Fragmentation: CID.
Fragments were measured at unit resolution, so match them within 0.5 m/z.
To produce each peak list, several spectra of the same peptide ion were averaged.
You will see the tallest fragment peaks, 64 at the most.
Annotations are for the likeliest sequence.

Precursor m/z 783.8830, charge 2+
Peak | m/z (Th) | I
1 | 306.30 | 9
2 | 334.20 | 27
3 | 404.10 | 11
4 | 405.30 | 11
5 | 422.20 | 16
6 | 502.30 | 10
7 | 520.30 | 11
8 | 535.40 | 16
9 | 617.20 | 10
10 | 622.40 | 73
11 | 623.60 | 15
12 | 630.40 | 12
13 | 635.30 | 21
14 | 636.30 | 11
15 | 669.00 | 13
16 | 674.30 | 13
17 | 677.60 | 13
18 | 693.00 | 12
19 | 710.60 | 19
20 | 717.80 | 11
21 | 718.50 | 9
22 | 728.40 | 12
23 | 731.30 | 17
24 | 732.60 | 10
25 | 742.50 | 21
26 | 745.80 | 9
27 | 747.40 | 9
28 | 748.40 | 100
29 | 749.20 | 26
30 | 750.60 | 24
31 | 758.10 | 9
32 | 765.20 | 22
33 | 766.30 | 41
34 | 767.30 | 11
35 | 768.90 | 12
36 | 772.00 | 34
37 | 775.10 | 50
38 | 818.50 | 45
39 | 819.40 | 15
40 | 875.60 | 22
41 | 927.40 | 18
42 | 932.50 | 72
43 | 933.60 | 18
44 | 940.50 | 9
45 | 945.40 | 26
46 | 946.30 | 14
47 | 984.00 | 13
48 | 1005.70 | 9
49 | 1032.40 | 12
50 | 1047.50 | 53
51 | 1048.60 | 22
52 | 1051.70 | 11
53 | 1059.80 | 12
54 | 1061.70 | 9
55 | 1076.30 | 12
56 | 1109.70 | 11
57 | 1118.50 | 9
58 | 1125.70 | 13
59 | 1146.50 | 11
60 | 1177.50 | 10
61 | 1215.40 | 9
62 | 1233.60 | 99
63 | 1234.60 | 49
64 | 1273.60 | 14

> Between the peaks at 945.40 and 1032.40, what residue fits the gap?
The gap is 87.00, which matches serine (S), residue mass 87.03.

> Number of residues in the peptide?
A total of 14 residues.

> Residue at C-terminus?
Lysine, K.

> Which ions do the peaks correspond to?
422.20 [y3 +QFK]; 535.40 [y4 +I]; 622.40 [y5 +S]; 818.50 [y7 +PV]; 875.60 [y8 +G]; 932.50 [y9 +G]; 1047.50 [y10 +D]; 1233.60 [y12 +GE]; 710.60 [y13++ +W]; 334.20 [b2 +FW]; 520.30 [b4 +GE]; 635.30 [b5 +D]; 945.40 [b9]; 1032.40 [b10 +S]; 1273.60 [b12 +IQ]; 502.30 [b4-H2O]; 617.20 [b5-H2O]; 674.30 [b6-H2O]; 731.30 [b7-H2O]; 927.40 [b9-H2O]; 775.10 [parent-H2O++]; 623.60 [y5 iso1]; 636.30 [b5 iso1]; 819.40 [y7 iso1]; 933.60 [y9 iso1]; 946.30 [b9 iso1]; 1048.60 [y10 iso1]; 1234.60 [y12 iso1]

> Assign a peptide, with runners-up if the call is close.
FWGEDGGPVSIQFK (99%)

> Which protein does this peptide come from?
Cell wall alpha-1,3-glucan synthase ags1 (ags1, Q9USK8), residues 236 to 249.

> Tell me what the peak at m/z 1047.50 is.
The peak at m/z 1047.50 belongs to y10, i.e. the last 10 residues (DGGPVSIQFK), charge 1+.